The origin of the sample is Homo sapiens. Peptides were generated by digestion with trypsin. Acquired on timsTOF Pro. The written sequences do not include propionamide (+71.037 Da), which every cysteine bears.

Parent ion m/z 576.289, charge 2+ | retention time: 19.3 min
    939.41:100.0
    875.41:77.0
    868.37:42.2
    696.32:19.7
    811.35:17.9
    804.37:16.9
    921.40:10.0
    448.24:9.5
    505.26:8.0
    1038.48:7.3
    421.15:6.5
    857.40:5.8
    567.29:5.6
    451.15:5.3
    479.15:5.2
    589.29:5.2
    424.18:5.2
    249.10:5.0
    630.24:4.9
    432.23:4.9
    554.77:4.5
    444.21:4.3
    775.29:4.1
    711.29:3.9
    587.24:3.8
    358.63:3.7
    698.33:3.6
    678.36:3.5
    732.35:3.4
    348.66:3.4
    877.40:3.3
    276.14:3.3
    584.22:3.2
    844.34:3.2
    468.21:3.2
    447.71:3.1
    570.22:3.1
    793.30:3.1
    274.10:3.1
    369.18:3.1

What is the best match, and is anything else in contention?
LVAGDTM(+15.99)DSVK
Probability correct: 0.99

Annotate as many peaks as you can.
448.24 (y4), 696.32 (y6 +TM(+15.99)), 348.66 (y6²⁺), 811.35 (y7 +D), 868.37 (y8 +G), 939.41 (y9 +A), 1038.48 (y10 +V), 804.37 (y8-CH4SO), 875.41 (y9-CH4SO), 921.40 (y9-H2O), 451.15 (TM(+15.99)DS internal), 479.15 (DTM(+15.99)D internal)

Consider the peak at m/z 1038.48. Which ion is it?
At m/z 1038.48 the ion is y10, which denotes the last 10 residues (VAGDTMDSVK), charge 1+.

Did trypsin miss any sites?
The peptide contains none.